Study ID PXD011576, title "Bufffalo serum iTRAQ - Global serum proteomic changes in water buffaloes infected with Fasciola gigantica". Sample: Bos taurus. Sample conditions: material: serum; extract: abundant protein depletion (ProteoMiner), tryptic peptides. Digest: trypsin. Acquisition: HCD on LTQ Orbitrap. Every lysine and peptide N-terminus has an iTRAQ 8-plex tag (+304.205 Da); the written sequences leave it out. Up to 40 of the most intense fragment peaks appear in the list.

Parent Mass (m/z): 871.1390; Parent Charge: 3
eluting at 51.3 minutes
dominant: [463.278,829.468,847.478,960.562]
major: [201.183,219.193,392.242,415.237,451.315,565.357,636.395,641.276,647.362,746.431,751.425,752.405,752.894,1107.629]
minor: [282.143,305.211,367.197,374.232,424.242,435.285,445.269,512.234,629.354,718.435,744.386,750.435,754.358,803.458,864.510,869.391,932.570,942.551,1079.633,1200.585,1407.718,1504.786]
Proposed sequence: unidentified